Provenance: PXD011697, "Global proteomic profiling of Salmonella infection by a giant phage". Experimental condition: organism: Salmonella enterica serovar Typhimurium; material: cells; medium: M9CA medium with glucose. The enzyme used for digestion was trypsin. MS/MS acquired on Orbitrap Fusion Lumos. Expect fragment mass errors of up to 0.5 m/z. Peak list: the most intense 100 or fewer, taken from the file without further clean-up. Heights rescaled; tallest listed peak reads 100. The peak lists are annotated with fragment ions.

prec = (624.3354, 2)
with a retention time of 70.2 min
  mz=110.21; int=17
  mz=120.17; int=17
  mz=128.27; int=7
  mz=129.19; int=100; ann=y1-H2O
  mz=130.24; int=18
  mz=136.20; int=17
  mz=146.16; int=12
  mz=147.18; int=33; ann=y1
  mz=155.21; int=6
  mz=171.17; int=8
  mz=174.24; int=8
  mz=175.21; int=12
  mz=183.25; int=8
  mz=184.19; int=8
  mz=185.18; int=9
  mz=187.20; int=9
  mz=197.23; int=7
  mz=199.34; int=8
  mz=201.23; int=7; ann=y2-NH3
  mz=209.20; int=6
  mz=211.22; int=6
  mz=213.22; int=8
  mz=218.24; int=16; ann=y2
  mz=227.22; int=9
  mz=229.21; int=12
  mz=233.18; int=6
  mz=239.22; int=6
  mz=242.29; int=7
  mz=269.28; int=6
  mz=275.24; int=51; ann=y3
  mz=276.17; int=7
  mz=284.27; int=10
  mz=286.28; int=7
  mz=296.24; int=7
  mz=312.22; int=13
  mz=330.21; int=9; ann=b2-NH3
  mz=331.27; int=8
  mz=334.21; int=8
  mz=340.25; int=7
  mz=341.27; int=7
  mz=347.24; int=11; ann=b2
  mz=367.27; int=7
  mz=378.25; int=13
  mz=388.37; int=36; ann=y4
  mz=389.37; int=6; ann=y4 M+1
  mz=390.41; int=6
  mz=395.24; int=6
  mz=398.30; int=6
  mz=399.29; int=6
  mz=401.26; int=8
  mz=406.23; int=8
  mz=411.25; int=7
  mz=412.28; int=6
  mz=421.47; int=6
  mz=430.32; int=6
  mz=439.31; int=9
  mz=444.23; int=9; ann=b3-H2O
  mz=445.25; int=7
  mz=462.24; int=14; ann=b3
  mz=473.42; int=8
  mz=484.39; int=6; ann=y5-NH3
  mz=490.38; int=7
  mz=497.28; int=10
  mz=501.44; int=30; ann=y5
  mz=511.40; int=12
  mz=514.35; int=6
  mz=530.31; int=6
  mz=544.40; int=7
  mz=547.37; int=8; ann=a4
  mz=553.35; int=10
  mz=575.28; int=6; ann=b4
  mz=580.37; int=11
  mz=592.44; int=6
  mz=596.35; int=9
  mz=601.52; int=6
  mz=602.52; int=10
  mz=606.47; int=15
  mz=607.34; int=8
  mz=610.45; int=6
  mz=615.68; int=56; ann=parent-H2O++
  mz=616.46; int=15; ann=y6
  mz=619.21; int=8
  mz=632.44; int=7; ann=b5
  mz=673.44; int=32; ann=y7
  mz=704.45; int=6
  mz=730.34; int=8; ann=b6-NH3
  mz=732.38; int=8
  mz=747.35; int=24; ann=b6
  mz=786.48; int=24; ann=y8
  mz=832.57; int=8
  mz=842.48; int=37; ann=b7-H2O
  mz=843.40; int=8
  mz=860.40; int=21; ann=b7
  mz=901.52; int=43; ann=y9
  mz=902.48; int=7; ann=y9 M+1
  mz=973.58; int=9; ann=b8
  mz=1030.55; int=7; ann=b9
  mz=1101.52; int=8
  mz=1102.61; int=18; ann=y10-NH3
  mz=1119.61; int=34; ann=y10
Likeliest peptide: KW(diox)DLGDILGAK, 0.90
Molecular formula: C56H90N14O18; Monoisotopic mass: 1246.6558 Da; Precursor mass error: +0.4 ppm; Explained intensity: 54%; Neutral mass: 1246.656 Da; Residues whose order the peaks leave open: none